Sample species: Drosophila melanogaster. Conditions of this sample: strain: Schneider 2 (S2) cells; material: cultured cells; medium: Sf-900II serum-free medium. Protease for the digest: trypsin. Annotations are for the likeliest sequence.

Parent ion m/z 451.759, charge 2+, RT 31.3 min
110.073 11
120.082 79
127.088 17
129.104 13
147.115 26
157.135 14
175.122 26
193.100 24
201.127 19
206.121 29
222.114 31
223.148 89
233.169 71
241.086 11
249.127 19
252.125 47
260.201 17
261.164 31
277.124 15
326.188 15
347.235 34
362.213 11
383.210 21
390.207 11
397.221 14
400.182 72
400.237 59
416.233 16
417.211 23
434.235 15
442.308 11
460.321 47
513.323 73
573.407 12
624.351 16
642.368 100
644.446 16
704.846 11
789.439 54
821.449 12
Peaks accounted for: 642.368 -> y6, 120.082 -> imm. F, 513.323 -> y5, 233.169 -> a2, 400.237 -> y4, 789.439 -> y7, 261.164 -> b2, 175.122 -> y1, 383.210 -> y4-NH3, 249.127 -> internal FE-CO, 624.351 -> y6-H2O, 277.124 -> internal FE, 326.188 -> y3-NH3, 390.207 -> b3, 362.213 -> a3
Candidates, best first: {"IFEIGPAR": "99%"}
PTMs: none; Chemical formula: C42H67N11O11; Share of listed intensity explained: 49%; Cleavages seen: 5 of 7; Measured neutral mass: 901.503 Da